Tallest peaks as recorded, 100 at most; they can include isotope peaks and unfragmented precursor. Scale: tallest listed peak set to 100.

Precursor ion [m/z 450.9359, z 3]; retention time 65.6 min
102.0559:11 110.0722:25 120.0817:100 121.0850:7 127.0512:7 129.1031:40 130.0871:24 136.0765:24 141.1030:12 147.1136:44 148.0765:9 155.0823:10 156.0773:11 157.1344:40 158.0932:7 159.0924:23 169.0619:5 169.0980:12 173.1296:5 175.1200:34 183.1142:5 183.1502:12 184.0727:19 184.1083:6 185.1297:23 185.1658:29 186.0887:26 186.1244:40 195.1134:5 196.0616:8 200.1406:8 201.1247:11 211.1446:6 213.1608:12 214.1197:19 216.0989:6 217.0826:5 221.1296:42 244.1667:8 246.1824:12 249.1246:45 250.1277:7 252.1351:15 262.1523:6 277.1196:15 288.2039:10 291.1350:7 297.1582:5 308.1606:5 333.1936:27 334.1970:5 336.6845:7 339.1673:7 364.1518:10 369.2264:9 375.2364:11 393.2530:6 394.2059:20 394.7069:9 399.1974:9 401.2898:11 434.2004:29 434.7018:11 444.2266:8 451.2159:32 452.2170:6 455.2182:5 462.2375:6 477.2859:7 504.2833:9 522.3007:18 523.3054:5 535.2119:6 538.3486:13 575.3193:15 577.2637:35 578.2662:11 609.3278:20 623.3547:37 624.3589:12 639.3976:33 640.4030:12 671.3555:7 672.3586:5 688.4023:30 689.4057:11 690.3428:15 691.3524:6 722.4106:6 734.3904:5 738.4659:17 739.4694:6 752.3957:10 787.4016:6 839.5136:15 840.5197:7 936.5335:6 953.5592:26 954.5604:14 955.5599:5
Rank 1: LANVNTVTHIIR
Posterior probability: 99%
Chemical formula: C59H103N19O17; Calculated monoisotopic mass: 1349.7779 Da; Precursor error: +5.9 ppm; Share of listed intensity explained: 20%; Bond coverage: 9 of 11; Precursor neutral mass: 1349.786 Da; Residues whose order the peaks leave open: L1-A2, N3-V4
What each peak is:
| m/z | ion |
|---|---|
| 157.1344 | a2 |
| 175.1200 | y1 |
| 639.3976 | y5 |
| 953.5592 | y8 |
| 110.0722 | immonium H |
| 185.1297 | b2 |
| 738.4659 | y6 |
| 839.5136 | y7 |
| 954.5604 | y8 isotope |
| 538.3486 | y4 |
| 640.4030 | y5 isotope |
| 401.2898 | y3 |
| 288.2039 | y2 |
| 158.0932 | y1-NH3 |
| 840.5197 | y7 isotope |
| 477.2859 | y8++ |
| 936.5335 | y8-NH3 |
| 739.4694 | y6 isotope |
| 955.5599 | y8 2nd isotope |

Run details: The origin of the sample is Candida albicans. Sample details: material: isolated mitochondria; extract: FASP trypsin digest. The protease used was trypsin. Instrument: LTQ Orbitrap Elite, HCD.